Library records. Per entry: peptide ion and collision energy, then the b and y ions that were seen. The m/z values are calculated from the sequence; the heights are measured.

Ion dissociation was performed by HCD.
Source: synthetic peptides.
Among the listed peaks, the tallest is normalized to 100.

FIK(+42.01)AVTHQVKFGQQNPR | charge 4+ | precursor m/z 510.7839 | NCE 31
593.992 | 100 [y15^3]
805.432 | 35 [y14^2]
537.296 | 32 [y9^2]
720.379 | 26 [y12^2]
769.913 | 25 [y13^2]
846.422 | 25 [y7]
699.353 | 20 [y6]
631.687 | 17 [y16^3]
669.855 | 17 [y11^2]
446.906 | 10 [y11^3]
514.273 | 10 [y4]
601.325 | 10 [y10^2]
974.517 | 10 [y8]
480.588 | 9 [y12^3]
513.611 | 9 [y13^3]
261.160 | 8 [b2]
272.172 | 7 [y2]
431.265 | 7 [b3]
487.762 | 7 [y8^2]
890.484 | 5 [y15^2]
1073.585 | 5 [y9]
386.215 | 4 [y3]
642.332 | 4 [y5]
175.119 | 3 [y1]
423.714 | 3 [y7^2]
1201.644 | 3 [y10]

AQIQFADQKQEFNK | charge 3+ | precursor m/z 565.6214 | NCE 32
200.103 | 100 [b2]
748.381 | 59 [y12^2]
627.809 | 48 [y10^2]
691.839 | 28 [y11^2]
1254.611 | 27 [y10]
554.275 | 21 [y9^2]
1107.543 | 19 [y9]
261.156 | 17 [y2]
665.325 | 17 [y5]
1036.506 | 15 [y8]
408.224 | 14 [y3]
921.479 | 14 [y7]
147.113 | 12 [y1]
793.420 | 12 [y6]
313.187 | 10 [b3]
461.243 | 10 [y7^2]
537.267 | 10 [y4]
518.757 | 7 [y8^2]
397.214 | 2 [y6^2]
441.246 | 1 [b4]
812.410 | 1 [y13^2]

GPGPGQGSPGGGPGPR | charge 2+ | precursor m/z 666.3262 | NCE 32
838.417 | 100 [y10]
694.363 | 98 [y8]
560.778 | 88 [y13^2]
637.815 | 41 [y15^2]
1177.571 | 37 [y14]
781.395 | 26 [y9]
589.289 | 24 [y14^2]
155.081 | 21 [b2]
1023.497 | 19 [y12]
966.475 | 17 [y11]
366.177 | 13 [b5]
212.103 | 11 [b3]
494.236 | 11 [b6]
1120.549 | 10 [y13]
309.156 | 7 [b4]
597.310 | 7 [y7]
426.246 | 6 [y4]
483.267 | 5 [y5]
540.289 | 5 [y6]
272.172 | 3 [y2]
347.685 | 3 [y8^2]
551.257 | 3 [b7]
175.119 | 2 [y1]
483.741 | 2 [y11^2]
512.252 | 2 [y12^2]
906.406 | 2 [b12]
329.193 | 1 [y3]

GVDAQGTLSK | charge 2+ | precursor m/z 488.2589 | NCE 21
819.421 | 100 [y8]
157.097 | 44 [b2]
505.298 | 30 [y5]
272.124 | 23 [b3]
633.357 | 23 [y6]
704.394 | 21 [y7]
410.214 | 15 [y8^2]
343.161 | 12 [b4]
234.145 | 7 [y2]
471.220 | 7 [b5]
147.113 | 4 [y1]
347.229 | 4 [y3]
448.277 | 3 [y4]
317.182 | 2 [y6^2]
459.748 | 2 [y9^2]
742.373 | 2 [b8]
528.241 | 1 [b6]
829.405 | 1 [b9]

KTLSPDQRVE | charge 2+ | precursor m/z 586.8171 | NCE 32
1044.532 | 100 [y9]
943.484 | 96 [y8]
743.368 | 95 [y6]
830.400 | 90 [y7]
531.289 | 27 [y4]
230.150 | 10 [b2]
430.266 | 8 [b4]
646.315 | 7 [y5]
343.234 | 6 [b3]
372.188 | 5 [y6^2]

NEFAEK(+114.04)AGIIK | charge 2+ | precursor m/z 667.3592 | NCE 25
1090.625 | 100 [y9]
943.557 | 98 [y8]
244.093 | 71 [b2]
545.816 | 71 [y9^2]
872.520 | 52 [y7]
391.161 | 50 [b3]
610.338 | 38 [y10^2]
743.477 | 31 [y6]
501.340 | 27 [y5]
260.197 | 26 [y2]
147.113 | 24 [y1]
430.302 | 24 [y4]
1187.605 | 18 [b10]
462.198 | 17 [b4]
1074.521 | 17 [b9]
833.379 | 11 [b6]
591.241 | 9 [b5]
904.416 | 8 [b7]
373.281 | 5 [y3]
436.764 | 4 [y7^2]
472.282 | 4 [y8^2]
961.437 | 3 [b8]
1219.668 | 3 [y10]

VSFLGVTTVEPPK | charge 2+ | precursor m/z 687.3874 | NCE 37
341.218 | 100 [y3]
927.515 | 28 [y9]
244.166 | 21 [y2]
771.425 | 16 [y7]
1040.599 | 8 [y10]
187.108 | 6 [b2]
470.261 | 6 [y4]
670.377 | 5 [y6]
147.113 | 4 [y1]
334.176 | 4 [b3]
870.493 | 4 [y8]
569.329 | 3 [y5]
504.282 | 2 [b5]

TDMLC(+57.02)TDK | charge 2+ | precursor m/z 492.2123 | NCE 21
767.343 | 100 [y6]
217.082 | 66 [b2]
636.302 | 46 [y5]
523.218 | 36 [y4]
882.370 | 20 [y7]
348.122 | 18 [b3]
384.175 | 12 [y6^2]
461.206 | 8 [b4]
363.187 | 7 [y3]
147.113 | 3 [y1]
262.140 | 3 [y2]
441.688 | 3 [y7^2]
621.237 | 2 [b5]
837.312 | 1 [b7]

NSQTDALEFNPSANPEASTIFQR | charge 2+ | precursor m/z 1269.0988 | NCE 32
1417.707 | 100 [y13]
1048.542 | 68 [y9]
1531.750 | 34 [y14]
1162.585 | 28 [y10]
1678.818 | 23 [y15]
450.246 | 20 [y3]
822.447 | 17 [y7]
751.410 | 16 [y6]
1807.861 | 15 [y16]
1233.622 | 11 [y11]
617.253 | 10 [b6]
175.119 | 9 [y1]
330.141 | 8 [b3]
563.330 | 8 [y4]
664.378 | 8 [y5]
1320.654 | 8 [y12]
730.337 | 7 [b7]
303.178 | 6 [y2]
546.215 | 6 [b5]
859.379 | 6 [b8]
431.188 | 5 [b4]
1920.945 | 4 [y17]
202.082 | 3 [b2]
951.489 | 3 [y8]
1006.448 | 3 [b9]
1120.491 | 2 [b10]
1991.982 | 2 [y18]

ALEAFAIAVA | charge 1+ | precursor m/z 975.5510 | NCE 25
603.314 | 100 [b6]
787.435 | 69 [b8]
716.398 | 58 [b7]
532.277 | 27 [b5]
886.503 | 25 [b9]
385.208 | 14 [b4]
314.171 | 8 [b3]
185.128 | 3 [b2]
444.282 | 2 [y5]
591.350 | 1 [y6]